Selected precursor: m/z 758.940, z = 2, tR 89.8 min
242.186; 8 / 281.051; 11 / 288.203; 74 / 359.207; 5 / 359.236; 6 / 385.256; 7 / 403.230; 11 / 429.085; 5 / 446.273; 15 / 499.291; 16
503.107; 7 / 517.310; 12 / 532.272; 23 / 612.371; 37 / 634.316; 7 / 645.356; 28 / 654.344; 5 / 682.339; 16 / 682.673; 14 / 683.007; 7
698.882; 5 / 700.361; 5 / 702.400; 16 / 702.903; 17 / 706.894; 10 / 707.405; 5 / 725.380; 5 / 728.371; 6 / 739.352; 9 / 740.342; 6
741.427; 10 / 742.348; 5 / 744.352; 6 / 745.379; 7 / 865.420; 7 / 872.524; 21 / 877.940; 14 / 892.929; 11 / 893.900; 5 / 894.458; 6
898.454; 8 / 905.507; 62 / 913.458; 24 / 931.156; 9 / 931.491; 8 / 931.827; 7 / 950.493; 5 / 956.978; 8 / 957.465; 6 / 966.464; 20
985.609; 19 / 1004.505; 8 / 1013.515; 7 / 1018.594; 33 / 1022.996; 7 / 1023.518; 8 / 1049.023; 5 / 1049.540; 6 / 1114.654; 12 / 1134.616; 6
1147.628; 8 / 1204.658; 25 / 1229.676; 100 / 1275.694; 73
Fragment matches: 288.203 y2 +LR, 403.230 y3 +N[+0.9840], 532.272 y4 +E, 645.356 y5 +L, 905.507 y7 +FL, 1018.594 y8 +I, 1147.628 y9 +E, 1204.658 y10 +G, 1275.694 y11 +A, 702.400 y12(2+) +K, 242.186 b2 +LK, 499.291 b5 +AGE, 612.371 b6 +I, 872.524 b8 +FL, 985.609 b9 +L, 1114.654 b10 +E, 1229.676 b11 +N[+0.9840], 741.427 b7-H2O, 702.903 y12(2+) 13C
Top hit: LKAGEIFLLEN[+0.9840]LR
P(correct): 0.99
PTMs: deamidation on N11
Chemical formula: C70H117N17O20
Theoretical neutral mass: 1515.8661 Da
Measured neutral mass: 1515.865 Da
Residues whose order the peaks leave open: F7-L8, L12-R13

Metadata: Sample details: organism: acid mine drainage microbial community; material: biofilm; time: time point 0; setting: laboratory bioreactor, 40 °C, aerobic. enzyme=trypsin. How were the spectra acquired? On LTQ Orbitrap Velos, using CID.